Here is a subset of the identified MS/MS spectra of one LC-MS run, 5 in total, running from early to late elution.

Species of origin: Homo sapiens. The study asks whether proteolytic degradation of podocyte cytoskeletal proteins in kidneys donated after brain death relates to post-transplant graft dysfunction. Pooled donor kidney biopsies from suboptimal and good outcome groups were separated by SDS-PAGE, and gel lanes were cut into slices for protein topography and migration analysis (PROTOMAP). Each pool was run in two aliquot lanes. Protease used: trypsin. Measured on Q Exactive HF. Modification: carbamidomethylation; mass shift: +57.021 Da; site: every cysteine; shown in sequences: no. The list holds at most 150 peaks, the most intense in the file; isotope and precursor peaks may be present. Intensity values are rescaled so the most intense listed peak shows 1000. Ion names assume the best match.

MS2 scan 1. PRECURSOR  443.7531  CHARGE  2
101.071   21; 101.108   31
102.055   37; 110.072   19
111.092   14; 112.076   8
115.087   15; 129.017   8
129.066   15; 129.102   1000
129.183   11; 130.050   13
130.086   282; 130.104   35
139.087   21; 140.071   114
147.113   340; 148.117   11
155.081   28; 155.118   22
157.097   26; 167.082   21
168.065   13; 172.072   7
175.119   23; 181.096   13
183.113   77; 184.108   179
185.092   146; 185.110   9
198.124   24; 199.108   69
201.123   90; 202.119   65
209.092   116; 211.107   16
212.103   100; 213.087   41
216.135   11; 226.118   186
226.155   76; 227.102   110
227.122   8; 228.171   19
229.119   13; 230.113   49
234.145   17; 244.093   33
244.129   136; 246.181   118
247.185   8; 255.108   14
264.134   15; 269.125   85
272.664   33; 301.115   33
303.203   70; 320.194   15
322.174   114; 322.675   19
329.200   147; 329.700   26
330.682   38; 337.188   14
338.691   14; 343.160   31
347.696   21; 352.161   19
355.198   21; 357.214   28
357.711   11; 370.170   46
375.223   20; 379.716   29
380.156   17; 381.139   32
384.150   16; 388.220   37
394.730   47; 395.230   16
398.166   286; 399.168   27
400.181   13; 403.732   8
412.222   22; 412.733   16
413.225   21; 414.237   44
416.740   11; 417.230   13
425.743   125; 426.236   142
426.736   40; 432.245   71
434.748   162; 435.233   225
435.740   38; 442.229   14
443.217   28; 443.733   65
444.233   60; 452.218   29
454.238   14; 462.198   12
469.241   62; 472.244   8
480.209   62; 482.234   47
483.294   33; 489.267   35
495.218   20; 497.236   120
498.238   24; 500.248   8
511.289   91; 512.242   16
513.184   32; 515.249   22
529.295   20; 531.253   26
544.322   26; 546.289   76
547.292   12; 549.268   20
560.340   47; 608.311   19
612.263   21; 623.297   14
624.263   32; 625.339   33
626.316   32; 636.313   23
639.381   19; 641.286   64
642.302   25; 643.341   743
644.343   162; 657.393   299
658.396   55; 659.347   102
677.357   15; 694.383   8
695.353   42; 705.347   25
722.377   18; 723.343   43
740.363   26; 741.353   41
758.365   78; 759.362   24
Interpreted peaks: {"147.11": "y1 +K", "246.18": "y2 +V", "303.20": "y3 +G", "432.25": "y4 +E", "560.34": "y5 +K", "657.39": "y6 +P", "329.20": "y6²⁺", "230.11": "b2 +QT", "129.10": "y1-H2O", "130.09": "y1-NH3", "228.17": "y2-H2O", "414.24": "y4-H2O", "639.38": "y6-H2O", "320.19": "y6-H2O²⁺", "212.10": "b2-H2O", "213.09": "b2-NH3", "722.38": "b7-H2O", "101.07": "a1", "202.12": "a2", "434.75": "p-H2O²⁺", "337.19": "internal-PKE-H2O", "355.20": "internal-PKE", "412.22": "internal-PKEG", "511.29": "internal-PKEGV", "101.11": "immonium K", "102.06": "immonium E", "148.12": "y1+i", "247.19": "y2+i", "329.70": "y6²⁺+i", "658.40": "y6+i"}
Candidate: QTPKEGVK (99%)
Monoisotopic mass: 885.4920 Da
Mass error: -0.4 ppm
Observed mass: 885.492 Da
Order not shown by the fragments: Q1-T2

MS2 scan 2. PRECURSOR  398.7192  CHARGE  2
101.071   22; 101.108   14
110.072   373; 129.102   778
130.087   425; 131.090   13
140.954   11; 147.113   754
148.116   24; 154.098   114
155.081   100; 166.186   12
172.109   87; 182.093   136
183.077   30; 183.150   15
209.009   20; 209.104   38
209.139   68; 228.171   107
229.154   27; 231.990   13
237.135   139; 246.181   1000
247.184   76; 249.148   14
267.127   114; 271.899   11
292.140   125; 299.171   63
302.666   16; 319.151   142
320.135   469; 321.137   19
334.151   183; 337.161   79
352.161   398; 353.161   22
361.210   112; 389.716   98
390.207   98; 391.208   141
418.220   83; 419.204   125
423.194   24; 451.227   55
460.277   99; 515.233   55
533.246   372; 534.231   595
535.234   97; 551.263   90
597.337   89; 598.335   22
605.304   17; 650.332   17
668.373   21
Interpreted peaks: {"147.11": "y1 +K", "246.18": "y2 +V", "361.21": "y3 +D", "460.28": "y4 +V", "597.34": "y5 +H", "299.17": "y5²⁺", "668.37": "y6 +A", "337.16": "b3 +QAH", "551.26": "b5 +VD", "650.33": "b6 +V", "129.10": "y1-H2O", "130.09": "y1-NH3", "228.17": "y2-H2O", "229.15": "y2-NH3", "182.09": "b2-H2O", "183.08": "b2-NH3", "319.15": "b3-H2O", "320.14": "b3-NH3", "418.22": "b4-H2O", "419.20": "b4-NH3", "533.25": "b5-H2O", "534.23": "b5-NH3", "267.13": "b5-H2O²⁺", "101.07": "a1", "172.11": "a2", "389.72": "p-H2O²⁺", "390.21": "p-NH3²⁺", "209.10": "internal-AH", "209.14": "internal-HV-CO", "237.14": "internal-HV", "352.16": "internal-HVD", "451.23": "internal-HVDV", "101.11": "immonium K", "110.07": "immonium H", "131.09": "y1-NH3+i", "148.12": "y1+i", "247.18": "y2+i", "321.14": "b3-NH3+i", "353.16": "internal-HVD+i", "535.23": "b5-NH3+i", "598.34": "y5+i"}
Candidate: QAHVDVK (99%)
Monoisotopic mass: 795.4239 Da
Mass error: -0.1 ppm
Observed mass: 795.424 Da
Order not shown by the fragments: none

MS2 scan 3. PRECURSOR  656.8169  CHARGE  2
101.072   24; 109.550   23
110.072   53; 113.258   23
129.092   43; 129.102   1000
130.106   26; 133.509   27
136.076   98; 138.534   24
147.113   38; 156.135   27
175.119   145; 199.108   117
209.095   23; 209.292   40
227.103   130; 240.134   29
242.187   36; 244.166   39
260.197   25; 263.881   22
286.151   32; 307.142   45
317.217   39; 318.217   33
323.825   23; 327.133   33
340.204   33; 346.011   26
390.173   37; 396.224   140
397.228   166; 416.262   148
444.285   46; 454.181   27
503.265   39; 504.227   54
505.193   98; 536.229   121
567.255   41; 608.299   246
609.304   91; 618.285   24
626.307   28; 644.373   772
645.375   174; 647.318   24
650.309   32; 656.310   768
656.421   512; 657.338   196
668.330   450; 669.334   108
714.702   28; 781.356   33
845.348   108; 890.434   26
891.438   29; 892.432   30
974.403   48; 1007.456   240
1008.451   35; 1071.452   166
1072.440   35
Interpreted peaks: {"147.11": "y1 +K", "307.14": "y2 +C", "454.18": "y3 +M[Oxidation]", "567.26": "y4 +I", "845.35": "y6 +YD", "974.40": "y7 +E", "1071.45": "y8 +P", "536.23": "y8²⁺", "242.19": "b2 +LK", "129.10": "y1-H2O", "503.27": "y4-CH4SO", "781.36": "y6-CH4SO", "1007.46": "y8-CH4SO", "504.23": "y8-CH4SO²⁺", "136.08": "immonium Y", "130.11": "y1-H2O+i", "1008.45": "y8-CH4SO+i"}
Candidate: LKPEYDIM[Oxidation]CK (90%)
Monoisotopic mass: 1311.6203 Da
Mass error: -0.8 ppm
Observed mass: 1311.619 Da
Order not shown by the fragments: L1-K2, Y5-D6

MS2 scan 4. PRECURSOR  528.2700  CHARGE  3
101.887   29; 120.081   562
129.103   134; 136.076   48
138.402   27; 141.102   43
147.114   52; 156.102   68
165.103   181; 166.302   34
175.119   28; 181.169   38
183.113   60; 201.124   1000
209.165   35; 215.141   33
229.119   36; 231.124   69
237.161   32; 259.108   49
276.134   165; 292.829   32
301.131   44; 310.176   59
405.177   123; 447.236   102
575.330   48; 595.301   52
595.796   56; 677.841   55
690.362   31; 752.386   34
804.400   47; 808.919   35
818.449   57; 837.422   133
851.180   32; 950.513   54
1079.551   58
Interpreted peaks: {"147.11": "y1 +K", "310.18": "y2 +Y", "447.24": "y3 +H", "575.33": "y4 +K", "690.36": "y5 +D", "837.42": "y6 +F", "950.51": "y7 +I", "1079.55": "y8 +E", "677.84": "y10²⁺ +FQ", "229.12": "b2 +DI", "129.10": "y1-H2O", "595.30": "y9-H2O²⁺", "595.80": "y9-NH3²⁺", "201.12": "a2", "276.13": "internal-FQ", "301.13": "internal-HY", "405.18": "internal-FQE", "120.08": "immonium F", "136.08": "immonium Y"}
Candidate: DIFQEIFDKHYK (99%)
Monoisotopic mass: 1581.7827 Da
Mass error: +3.4 ppm
Observed mass: 1581.788 Da
Order not shown by the fragments: D1-I2, F3-Q4

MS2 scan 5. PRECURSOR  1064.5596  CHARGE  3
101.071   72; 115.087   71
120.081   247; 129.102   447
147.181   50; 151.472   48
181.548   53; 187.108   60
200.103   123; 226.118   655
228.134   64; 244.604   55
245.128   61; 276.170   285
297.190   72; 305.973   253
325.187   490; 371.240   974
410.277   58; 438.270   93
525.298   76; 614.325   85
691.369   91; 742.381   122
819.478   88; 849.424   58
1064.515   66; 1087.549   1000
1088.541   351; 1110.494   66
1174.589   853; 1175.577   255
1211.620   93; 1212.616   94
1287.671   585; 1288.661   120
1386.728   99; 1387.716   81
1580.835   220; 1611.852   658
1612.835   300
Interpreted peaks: {"371.24": "y3 +PVR", "614.33": "y5 +QD", "742.38": "y7 +GA", "1087.55": "y10 +PTF", "1174.59": "y11 +S", "1287.67": "y12 +L", "1386.73": "y13 +V", "1611.85": "y15 +PQ", "187.11": "b2 +SV", "819.48": "b7", "1211.62": "b11", "691.37": "b13²⁺ +VA", "1580.84": "b15 +QA", "200.10": "internal-AQ", "226.12": "internal-PQ", "228.13": "internal-QV", "245.13": "internal-PF", "276.17": "internal-FK", "325.19": "internal-PQV", "438.27": "internal-PQVL", "101.07": "immonium Q", "120.08": "immonium F", "1212.62": "b11+i"}
Candidate: SVFKPFIFGMGVAQAPQVLSPTFGAQDPVR (90%)
Monoisotopic mass: 3190.6638 Da
Mass error: -2.1 ppm
Observed mass: 3190.657 Da
Order not shown by the fragments: S1-V2, F3-I7, F8-G11, V12-A13, Q14-A15, P16-Q17, P21-F23, G24-A25, Q26-D27, P28-R30